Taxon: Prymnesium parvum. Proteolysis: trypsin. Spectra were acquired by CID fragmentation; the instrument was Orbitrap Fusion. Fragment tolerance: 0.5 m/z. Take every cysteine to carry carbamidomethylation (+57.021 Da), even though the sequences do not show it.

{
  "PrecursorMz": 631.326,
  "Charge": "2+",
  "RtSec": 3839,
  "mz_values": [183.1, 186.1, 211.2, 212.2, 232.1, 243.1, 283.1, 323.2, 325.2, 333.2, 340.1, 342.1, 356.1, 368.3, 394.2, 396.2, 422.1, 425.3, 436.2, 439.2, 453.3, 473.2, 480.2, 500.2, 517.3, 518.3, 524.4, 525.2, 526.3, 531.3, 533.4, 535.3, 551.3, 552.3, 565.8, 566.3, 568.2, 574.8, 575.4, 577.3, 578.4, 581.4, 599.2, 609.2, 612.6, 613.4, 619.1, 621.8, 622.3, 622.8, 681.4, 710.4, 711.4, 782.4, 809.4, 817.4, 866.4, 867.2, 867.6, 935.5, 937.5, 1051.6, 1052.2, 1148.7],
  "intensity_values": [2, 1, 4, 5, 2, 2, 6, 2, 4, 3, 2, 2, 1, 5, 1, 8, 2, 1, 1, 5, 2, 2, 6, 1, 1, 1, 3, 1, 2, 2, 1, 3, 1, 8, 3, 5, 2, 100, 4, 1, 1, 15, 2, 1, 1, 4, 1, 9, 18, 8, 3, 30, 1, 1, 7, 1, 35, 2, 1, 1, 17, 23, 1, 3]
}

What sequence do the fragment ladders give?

A neutral mass of 1260.637 Da follows from the precursor at m/z 631.326 with charge 2+.

y fragments, read from the C-terminus, starting with one water and one proton (19.018):
y(n) 333.2: +314.2 = a gap (could be K/Q + W, in either order)
y(n) 480.2: +147.0 = F
y(n) 581.4: +101.2 = T
y(n) 710.4: +129.0 = E
y(n) 809.4: +99.0 = V
y(n) 866.4: +57.0 = G
y(n) 937.5: +71.1 = A
y(n) 1051.6: +114.1 = N
y(n) 1148.7: +97.1 = P
Spacing between the final y ion and MH+: 112.9 = L/I

b series, reading in from the N-terminus, initial value a proton (1.007):
b2 211.2: +210.2 = a gap (could be L/I + P, in either order)
b3 325.2: +114.0 = N
b4 396.2: +71.0 = A
b5 453.3: +57.1 = G
b6 552.3: +99.0 = V
b7 681.4: +129.1 = E

Result: LPNAGVETF<314.2>, incomplete where a mass is shown. Any L could be I.

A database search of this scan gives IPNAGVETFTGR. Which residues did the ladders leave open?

- TGR: calculated 314.170, observed 314.2
The peptide's calculated mass is 1260.646 Da.

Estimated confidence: 0.99
Fragment matches: 211.2 [b2]; 325.2 [b3]; 333.2 [y3]; 368.3 [a4]; 396.2 [b4]; 453.3 [b5]; 480.2 [y4]; 535.3 [b6-NH3]; 552.3 [b6]; 565.8 [y11-H2O^2+]; 574.8 [y11^2+]; 581.4 [y5]; 622.3 [parent-H2O^2+]; 681.4 [b7]; 710.4 [y6]; 711.4 [y6 iso1]; 809.4 [y7]; 866.4 [y8]; 937.5 [y9]; 1051.6 [y10]; 1148.7 [y11]